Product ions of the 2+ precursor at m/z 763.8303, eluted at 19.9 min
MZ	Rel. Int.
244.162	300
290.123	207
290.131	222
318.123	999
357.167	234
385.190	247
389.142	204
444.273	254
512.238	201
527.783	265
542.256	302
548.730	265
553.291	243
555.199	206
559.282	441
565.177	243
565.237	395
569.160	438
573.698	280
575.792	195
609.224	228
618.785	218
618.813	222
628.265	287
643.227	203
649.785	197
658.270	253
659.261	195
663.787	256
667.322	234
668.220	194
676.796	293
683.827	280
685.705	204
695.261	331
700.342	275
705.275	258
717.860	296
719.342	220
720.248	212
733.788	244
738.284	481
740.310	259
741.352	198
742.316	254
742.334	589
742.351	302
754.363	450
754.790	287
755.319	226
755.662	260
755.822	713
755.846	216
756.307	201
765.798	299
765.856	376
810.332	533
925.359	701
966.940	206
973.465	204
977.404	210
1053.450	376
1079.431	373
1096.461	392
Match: MWIK[Carbamyl]DGTSC[Carbamidomethyl]GSNK [low, 40%]
Neutral mass: 1525.646 Da
Interpreted peaks:
| m/z | ion |
|---|---|
| 318.123 | b2 |
| 925.359 | y9 |
| 810.332 | y8 |
| 565.237 | y5 |
| 1096.461 | y10 |
| 1079.431 | y10-NH3 |
| 548.730 | y10²⁺ |
| 755.319 | parent-NH3²⁺ |
| 290.131 | a2 |

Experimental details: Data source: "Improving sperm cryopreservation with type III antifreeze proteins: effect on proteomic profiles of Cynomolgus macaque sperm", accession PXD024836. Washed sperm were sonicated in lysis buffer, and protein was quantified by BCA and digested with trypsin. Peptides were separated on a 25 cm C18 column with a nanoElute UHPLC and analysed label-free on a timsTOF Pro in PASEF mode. Experimental condition: organism: Macaca fascicularis; material: sperm. The proteins had been digested by trypsin. What were the spectra measured on? timsTOF Pro.